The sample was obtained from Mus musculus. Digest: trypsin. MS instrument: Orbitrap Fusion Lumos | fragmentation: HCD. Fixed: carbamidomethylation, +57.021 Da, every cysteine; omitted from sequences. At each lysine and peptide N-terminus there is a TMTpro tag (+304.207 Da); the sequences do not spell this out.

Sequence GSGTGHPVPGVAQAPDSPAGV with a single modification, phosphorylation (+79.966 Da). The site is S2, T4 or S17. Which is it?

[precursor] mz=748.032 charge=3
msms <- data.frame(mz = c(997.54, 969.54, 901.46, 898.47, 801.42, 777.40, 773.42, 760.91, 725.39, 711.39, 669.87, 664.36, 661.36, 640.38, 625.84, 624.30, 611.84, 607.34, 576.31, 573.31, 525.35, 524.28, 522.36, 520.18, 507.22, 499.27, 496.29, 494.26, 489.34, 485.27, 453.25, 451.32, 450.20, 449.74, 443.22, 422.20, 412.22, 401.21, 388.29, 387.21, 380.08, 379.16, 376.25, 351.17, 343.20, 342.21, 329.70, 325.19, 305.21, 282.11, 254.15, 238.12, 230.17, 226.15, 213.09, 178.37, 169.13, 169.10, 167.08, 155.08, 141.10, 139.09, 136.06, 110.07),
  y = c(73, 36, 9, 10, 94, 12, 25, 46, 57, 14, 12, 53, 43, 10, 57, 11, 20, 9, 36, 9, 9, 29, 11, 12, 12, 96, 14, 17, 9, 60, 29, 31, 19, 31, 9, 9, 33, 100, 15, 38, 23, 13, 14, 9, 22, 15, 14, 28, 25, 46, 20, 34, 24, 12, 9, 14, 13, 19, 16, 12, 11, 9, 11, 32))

A fit to b6++ at 401.21, b8++ at 499.27 and b6 at 801.42 is obtained with S17 and not with T4. Placement on S17 fits b6++ at 401.21, b8++ at 499.27 and b6 at 801.42; placement on S2 does not. So it is S17: GSGTGHPVPGVAQAPDS[+79.9663]PAGV.

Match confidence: confident
Peak assignments:
343.20,y4
607.34,b4
664.36,b5 +G
801.42,b6 +H
401.21,b6++
898.47,b7 +P
449.74,b7++
997.54,b8 +V
499.27,b8++
576.31,b10++ +PG
625.84,b11++ +V
661.36,b12++ +A
725.39,b13++ +Q
760.91,b14++ +A
325.19,y4-H2O
412.22,y5-H3PO4
624.30,y7-H3PO4
901.46,b17-H3PO4++
773.42,a6
969.54,a8
141.10,internal AP-CO
155.08,internal PG
169.10,internal AP
213.09,internal PD
254.15,internal VPG
380.08,internal PDS[+79.9663]
453.25,internal PGVAQ
524.28,internal PGVAQA
110.07,Imm-H
305.21,whole tag